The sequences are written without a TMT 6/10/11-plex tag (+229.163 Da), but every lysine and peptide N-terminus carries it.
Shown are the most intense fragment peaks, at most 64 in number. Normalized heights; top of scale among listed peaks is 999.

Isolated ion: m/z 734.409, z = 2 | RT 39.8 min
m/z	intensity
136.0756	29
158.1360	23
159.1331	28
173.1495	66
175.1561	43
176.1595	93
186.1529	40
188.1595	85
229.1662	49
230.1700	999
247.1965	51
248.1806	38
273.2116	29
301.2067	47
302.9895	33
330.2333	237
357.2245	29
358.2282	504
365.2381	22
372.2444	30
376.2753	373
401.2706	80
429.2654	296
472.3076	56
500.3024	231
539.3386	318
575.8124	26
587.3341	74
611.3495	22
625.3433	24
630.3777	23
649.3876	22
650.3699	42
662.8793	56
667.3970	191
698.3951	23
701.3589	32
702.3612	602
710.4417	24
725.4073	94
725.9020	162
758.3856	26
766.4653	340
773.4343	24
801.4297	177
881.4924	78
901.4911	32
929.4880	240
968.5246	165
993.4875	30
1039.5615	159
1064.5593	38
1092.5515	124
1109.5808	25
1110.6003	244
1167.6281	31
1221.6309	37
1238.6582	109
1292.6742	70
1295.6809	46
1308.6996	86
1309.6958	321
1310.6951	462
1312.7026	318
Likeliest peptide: QAASDVQYK (99%)
Mods: only the fixed ones | Calculated mass: 1466.8135 Da | Backbone bonds with an ion: 8 of 8 | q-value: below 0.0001 | Source protein: Nebulin (NEB, F6U1P4) | Location: 1077-1085 | Residues the ladder does not order: none
What each peak is: [(376.2753, "y1"), (539.3386, "y2"), (667.3970, "y3"), (766.4653, "y4"), (881.4924, "y5"), (968.5246, "y6"), (1039.5615, "y7"), (1110.6003, "y8"), (358.2282, "b1"), (429.2654, "b2"), (500.3024, "b3"), (587.3341, "b4"), (702.3612, "b5"), (801.4297, "b6"), (929.4880, "b7"), (1092.5515, "b8"), (649.3876, "y3-H2O"), (650.3699, "y3-NH3"), (330.2333, "a1"), (401.2706, "a2"), (472.3076, "a3"), (773.4343, "a6"), (901.4911, "a7"), (1064.5593, "a8"), (725.4073, "prec-H2O^2+"), (725.9020, "prec-NH3^2+"), (136.0756, "imm. Y"), (230.1700, "whole tag")]

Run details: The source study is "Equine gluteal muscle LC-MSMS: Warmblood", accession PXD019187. This sample is of Equus caballus origin. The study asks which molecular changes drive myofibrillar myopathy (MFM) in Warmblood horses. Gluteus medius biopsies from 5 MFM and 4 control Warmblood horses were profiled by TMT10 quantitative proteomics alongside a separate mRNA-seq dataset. Recorded for this sample: strain: Warmblood; material: gluteus medius muscle; mixed groups: myofibrillar myopathy and control horses in one TMT10 set; extract: RIPA buffer protein extract, tryptic peptides. Enzyme used for proteolysis: trypsin. Instrument | Q Exactive HF.